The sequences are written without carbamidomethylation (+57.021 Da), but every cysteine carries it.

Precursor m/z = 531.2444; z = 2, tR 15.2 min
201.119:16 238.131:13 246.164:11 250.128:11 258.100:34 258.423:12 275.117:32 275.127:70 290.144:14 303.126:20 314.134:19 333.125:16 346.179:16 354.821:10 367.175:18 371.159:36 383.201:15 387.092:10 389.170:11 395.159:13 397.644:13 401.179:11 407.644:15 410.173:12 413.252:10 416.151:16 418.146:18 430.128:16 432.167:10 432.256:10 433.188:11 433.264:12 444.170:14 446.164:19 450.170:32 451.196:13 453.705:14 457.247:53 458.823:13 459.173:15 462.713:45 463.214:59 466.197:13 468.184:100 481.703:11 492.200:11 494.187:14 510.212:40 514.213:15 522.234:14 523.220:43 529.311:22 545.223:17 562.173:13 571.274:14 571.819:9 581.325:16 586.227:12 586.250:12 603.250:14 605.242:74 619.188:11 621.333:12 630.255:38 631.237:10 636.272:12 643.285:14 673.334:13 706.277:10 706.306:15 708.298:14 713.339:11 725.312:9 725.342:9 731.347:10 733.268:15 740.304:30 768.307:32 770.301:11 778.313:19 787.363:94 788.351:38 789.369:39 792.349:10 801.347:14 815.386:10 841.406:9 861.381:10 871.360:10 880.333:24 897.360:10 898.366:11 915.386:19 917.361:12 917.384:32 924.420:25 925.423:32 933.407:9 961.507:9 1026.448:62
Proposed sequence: HHGGTDYFK - firm
Mods: none
Chemical formula: C48H64N14O14
Protein: ABM family monooxygenase (CCNA_02216, A0A0H3CA45)
Organism: Caulobacter vibrioides
Observed mass: 1060.474 Da
Order not fixed by the main ion series: T5-D6
What each peak is:
- b2, 275.127
- b6++, 303.126
- b3-H2O, 314.134
- b4-H2O, 371.159
- b4, 389.170
- y8-H2O++, 453.705
- y3, 457.247
- y8++, 462.713
- precursor-H2O++, 522.234
- b6, 605.242
- b7, 768.307
- y7, 787.363
- b8-H2O, 897.360
- b8-H2O M+1, 898.366
- b8, 915.386
- y8, 924.420

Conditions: organism=Caulobacter vibrioides NA1000. Experimental condition: strain: NA1000; material: whole cells. Protein cleavage by trypsin. MS used: timsTOF Pro.